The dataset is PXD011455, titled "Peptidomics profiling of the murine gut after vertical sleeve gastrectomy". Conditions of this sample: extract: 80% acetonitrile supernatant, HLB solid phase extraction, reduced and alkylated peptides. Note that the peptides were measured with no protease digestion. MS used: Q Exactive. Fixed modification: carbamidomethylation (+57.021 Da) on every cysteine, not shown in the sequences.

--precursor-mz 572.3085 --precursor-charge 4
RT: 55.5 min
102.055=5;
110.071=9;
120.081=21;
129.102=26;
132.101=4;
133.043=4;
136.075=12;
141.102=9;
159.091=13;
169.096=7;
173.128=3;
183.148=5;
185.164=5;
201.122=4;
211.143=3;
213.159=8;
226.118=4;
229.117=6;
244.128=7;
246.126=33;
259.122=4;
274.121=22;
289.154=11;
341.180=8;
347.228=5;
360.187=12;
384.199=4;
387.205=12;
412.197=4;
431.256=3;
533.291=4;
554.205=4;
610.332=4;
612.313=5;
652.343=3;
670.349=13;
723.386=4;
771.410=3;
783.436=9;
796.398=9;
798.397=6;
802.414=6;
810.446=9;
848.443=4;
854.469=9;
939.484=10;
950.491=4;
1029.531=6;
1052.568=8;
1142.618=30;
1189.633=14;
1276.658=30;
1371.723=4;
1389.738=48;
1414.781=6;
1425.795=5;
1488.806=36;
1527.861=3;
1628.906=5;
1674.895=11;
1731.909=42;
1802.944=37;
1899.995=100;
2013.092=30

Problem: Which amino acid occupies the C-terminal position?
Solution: E = glutamate.

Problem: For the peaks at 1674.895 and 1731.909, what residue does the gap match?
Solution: Here the gap is 57.014, a match for glycine (G) with its residue mass of 57.021.

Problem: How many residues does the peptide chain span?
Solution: The peptide has 19 residues.

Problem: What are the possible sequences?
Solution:
  CLLPAGWVLSHLESYKKRE (very strong)

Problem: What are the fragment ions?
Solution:
102.055: imm(E)
110.071: imm(H)
133.043: a(1)
136.075: imm(Y)
141.102: int(PA-CO)
159.091: imm(W)
169.096: int(PA)
173.128: int(LS-CO)
183.148: int(LP-CO)
185.164: int(VL-CO)
201.122: int(LS)
211.143: int(LP)
213.159: int(VL)
226.118: int(PAG)
246.126: a(2)
274.121: b(2)
387.205: b(3)
412.197: int(PAGW)
612.313: b(6)
798.397: b(7)
810.446: y(6)
939.484: y(7)
950.491: y(16)^2
1052.568: y(8)
1189.633: y(9)
1276.658: y(10)
1371.723: y(11)-H2O
1389.738: y(11)
1488.806: y(12)
1674.895: y(13)
1731.909: y(14)
1802.944: y(15)
1899.995: y(16)
2013.092: y(17)